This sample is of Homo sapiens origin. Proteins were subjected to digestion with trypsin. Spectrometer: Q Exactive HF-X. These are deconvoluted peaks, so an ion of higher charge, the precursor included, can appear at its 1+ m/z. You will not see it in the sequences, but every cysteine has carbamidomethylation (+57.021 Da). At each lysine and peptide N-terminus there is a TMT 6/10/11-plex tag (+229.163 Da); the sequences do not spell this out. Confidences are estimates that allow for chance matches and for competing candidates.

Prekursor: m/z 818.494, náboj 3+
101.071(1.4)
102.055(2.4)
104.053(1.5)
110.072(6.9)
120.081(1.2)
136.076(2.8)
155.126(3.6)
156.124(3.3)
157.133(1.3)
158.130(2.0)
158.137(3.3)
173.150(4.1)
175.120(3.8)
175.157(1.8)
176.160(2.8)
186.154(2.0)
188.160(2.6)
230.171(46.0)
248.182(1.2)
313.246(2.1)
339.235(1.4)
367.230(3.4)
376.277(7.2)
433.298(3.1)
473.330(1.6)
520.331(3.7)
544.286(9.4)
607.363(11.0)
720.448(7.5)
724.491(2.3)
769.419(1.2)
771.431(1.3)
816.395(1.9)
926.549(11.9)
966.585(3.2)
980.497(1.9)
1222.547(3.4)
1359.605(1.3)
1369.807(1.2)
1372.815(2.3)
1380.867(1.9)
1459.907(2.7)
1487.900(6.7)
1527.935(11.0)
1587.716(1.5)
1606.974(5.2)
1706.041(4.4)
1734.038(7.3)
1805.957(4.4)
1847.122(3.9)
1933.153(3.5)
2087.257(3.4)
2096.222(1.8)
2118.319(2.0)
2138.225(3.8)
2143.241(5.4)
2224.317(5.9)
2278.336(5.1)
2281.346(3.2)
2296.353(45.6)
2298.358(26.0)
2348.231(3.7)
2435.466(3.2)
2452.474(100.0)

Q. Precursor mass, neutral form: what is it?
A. Take the m/z, subtract 1.00728, multiply what remains by 3, and you get 2452.460 Da.

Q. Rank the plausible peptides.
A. HKSDFGKFVLSSGK
Chance of being right: 0.99
Could also be: none in contention

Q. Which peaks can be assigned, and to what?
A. y1 +K = 376.277; y2 +G = 433.298; y3 +S = 520.331; y4 +S = 607.363; y5 +L = 720.448; y7 +FV = 966.585; y9 +GK = 1380.867; y10 +F = 1527.935; y13 +KSD = 2087.257; b1 +H = 367.230; b2 +K = 724.491; b4 +SD = 926.549; b7 +FGK = 1487.900; b9 +FV = 1734.038; b10 +L = 1847.122; a1 = 339.235; a7 = 1459.907; a9 = 1706.041; immonium H = 110.072; immonium F = 120.081; tag ion = 230.171

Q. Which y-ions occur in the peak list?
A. y1, y2, y3, y4, y5, y7, y9, y10 and y13.